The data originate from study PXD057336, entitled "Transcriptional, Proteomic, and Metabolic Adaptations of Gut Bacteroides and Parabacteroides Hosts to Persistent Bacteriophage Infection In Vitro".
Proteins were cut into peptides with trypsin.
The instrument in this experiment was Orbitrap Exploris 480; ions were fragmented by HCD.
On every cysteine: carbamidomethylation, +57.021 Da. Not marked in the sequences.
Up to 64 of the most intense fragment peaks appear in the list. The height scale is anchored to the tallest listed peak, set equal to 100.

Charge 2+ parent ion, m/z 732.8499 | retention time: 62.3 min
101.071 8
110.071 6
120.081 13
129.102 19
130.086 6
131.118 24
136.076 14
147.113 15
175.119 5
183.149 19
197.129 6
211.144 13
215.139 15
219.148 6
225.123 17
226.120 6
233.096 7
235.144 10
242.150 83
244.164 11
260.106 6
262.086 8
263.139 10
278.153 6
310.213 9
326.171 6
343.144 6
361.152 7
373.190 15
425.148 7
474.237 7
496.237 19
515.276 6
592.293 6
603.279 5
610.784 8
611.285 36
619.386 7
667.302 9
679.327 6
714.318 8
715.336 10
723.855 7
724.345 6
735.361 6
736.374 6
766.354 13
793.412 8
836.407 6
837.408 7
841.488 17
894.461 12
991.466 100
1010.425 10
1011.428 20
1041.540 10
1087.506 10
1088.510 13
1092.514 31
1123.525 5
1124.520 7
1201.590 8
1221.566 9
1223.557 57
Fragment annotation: 147.113: y1+, 278.153: y2+, 592.293: y4+, 679.327: y5+, 766.354: y6+, 991.466: y8+, 496.237: y8++, 1092.514: y9+, 1223.557: y10+, 242.150: b2+, 373.190: b3+, 474.237: b4+, 129.102: y1-H2O+, 130.086: y1-NH3+, 603.279: y10-H2O++, 667.302: y11-H2O++, 225.123: b2-NH3+, 724.345: precursor-NH3++, 226.120: internal PQ, 233.096: internal MT, 260.106: internal QM, 343.144: internal QMT-H2O, 361.152: internal QMT, 714.318: internal PQSSWQ, 101.071: Q immonium
Top candidate: IQMTPQSSWQMK (prob. 99%)
Theoretical neutral mass: 1463.6901 Da; Error: -3.3 ppm; Intensity explained: 54%; Bond coverage: 8 of 11; Order taken from the database: I1-Q2, P5-Q6, W9-Q10